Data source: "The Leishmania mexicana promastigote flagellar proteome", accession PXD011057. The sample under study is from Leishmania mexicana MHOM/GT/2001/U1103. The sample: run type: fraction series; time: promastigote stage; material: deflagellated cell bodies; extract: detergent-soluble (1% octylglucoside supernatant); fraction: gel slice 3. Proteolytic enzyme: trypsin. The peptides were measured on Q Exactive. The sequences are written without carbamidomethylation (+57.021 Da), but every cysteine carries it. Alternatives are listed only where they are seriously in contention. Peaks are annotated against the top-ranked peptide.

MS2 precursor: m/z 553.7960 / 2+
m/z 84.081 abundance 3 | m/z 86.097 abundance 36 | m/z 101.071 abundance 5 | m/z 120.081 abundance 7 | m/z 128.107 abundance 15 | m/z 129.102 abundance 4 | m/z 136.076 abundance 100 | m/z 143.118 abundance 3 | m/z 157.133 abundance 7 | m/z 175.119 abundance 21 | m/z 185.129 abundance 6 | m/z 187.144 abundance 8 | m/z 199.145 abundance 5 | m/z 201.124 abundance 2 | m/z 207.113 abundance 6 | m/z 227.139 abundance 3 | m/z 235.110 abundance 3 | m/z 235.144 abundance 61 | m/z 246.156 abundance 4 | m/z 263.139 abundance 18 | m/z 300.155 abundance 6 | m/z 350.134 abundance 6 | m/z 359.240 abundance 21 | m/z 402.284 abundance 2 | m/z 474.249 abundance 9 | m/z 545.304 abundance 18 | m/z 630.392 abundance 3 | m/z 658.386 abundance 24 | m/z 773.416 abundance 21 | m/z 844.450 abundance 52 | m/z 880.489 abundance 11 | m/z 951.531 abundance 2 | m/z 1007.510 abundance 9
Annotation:
175.12: y1
246.16: y2
359.24: y3
545.30: y5
658.39: y6
773.42: y7
844.45: y8
1007.51: y9
263.14: b2
235.14: a2
157.13: int. IA-CO
185.13: int. IA
300.16: int. ADI
350.13: int. YAD
86.10: immonium L/I
136.08: immonium Y
Leading candidate: VYADIADIAR
ID confidence: 0.99
Not ruled out: nothing close
Modified residues: none; Elemental formula: C49H79N13O16; Calculated mass: 1105.5768 Da; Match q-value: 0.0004; Neutral mass: 1105.577 Da